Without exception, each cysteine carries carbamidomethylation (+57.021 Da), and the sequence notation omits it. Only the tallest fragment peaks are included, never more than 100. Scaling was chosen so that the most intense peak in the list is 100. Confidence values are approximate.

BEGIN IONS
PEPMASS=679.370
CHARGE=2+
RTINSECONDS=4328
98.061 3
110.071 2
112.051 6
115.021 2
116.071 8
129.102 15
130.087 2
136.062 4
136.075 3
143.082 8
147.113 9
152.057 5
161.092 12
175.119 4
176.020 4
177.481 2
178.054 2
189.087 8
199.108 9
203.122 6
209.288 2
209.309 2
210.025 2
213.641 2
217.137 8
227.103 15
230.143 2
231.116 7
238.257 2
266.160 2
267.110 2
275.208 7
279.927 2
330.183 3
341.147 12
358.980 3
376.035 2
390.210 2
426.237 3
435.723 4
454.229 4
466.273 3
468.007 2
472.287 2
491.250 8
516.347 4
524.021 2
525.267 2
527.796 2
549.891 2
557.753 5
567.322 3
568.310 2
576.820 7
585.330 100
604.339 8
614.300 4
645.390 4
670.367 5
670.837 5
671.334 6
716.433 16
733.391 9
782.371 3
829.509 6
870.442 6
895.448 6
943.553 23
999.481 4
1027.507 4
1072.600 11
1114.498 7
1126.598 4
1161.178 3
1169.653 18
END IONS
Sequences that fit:
  STPENLAEQIKK	very strong
PTMs: none
Formula: C58H100N16O21
Theoretical neutral mass: 1356.7249 Da
Bond coverage: 9 of 11
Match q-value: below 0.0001
Protein match: Alanine dehydrogenase 1 (ald1, P63478)
Position in protein: 221-232
Species: Staphylococcus aureus
Measured neutral mass: 1356.725 Da
Stretches of unproven order: S1-T2, Q9-I10
Assigned peaks: y1-H2O 129.102, y1-NH3 130.087, y1 147.113, a2 161.092, b2 189.087, internal TP 199.108, internal PE 227.103, y2 275.208, internal PEN 341.147, internal PENL 454.229, y8++ 472.287, y4 516.347, internal PENLA 525.267, y9-H2O++ 527.796, y10-NH3++ 576.820, y10++ 585.330, y5 645.390, precursor-H2O++ 670.367, y6 716.433, y7 829.509, y8 943.553, y9 1072.600, y10 1169.653
Likely co-fragmented peptide: MLDEHEITSQR, 2+, precursor 679.82. Ions: y1 175.119, y3 390.210, y5 604.339, y7 870.442, y8 999.481

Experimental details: The sample material stems from Staphylococcus aureus. The sample: material: cytoplasmic proteins; method: label-free nanoLC-MS/MS. The digest was prepared with trypsin.